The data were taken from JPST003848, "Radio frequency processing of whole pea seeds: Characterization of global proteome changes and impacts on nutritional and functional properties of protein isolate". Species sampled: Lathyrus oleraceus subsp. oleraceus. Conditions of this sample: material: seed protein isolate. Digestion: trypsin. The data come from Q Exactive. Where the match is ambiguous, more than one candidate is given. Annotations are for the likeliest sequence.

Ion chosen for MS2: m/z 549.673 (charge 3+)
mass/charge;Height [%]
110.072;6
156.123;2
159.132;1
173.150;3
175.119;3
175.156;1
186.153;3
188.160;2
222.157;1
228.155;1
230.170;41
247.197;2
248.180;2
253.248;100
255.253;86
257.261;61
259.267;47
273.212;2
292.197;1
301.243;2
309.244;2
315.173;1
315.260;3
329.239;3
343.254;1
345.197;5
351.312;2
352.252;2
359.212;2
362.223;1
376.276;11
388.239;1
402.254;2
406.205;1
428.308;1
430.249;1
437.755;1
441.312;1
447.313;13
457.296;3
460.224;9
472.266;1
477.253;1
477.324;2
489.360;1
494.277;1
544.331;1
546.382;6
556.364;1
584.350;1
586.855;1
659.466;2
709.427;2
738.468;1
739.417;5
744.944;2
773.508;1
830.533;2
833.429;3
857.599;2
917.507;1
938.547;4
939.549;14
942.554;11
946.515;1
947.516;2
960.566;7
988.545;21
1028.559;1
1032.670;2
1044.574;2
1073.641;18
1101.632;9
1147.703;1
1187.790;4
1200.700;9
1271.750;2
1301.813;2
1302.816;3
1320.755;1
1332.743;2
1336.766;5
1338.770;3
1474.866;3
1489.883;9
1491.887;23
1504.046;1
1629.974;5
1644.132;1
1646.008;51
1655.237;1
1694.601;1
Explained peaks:
230.170  tag ion
345.197  b1
376.276  y1
437.755  b4²⁺
447.313  y2
460.224  b2
546.382  y3
659.466  y4
773.508  y5
830.533  y6
988.545  b5
1073.641  a6
1101.632  b6
1187.790  y7
1200.700  b7
1302.816  y8
Match: [TMT6plex]-DDK[TMT6plex]GNLVAK[TMT6plex]
Conf.: probable
Modified residues: a TMT 6/10/11-plex tag on the N-terminus, a TMT 6/10/11-plex tag on K3 and a TMT 6/10/11-plex tag on K9 | Theoretical neutral mass: 1645.9972 Da | Share of listed intensity explained: 22% | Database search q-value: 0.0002 | Observed mass: 1645.997 Da | Order taken from the database: none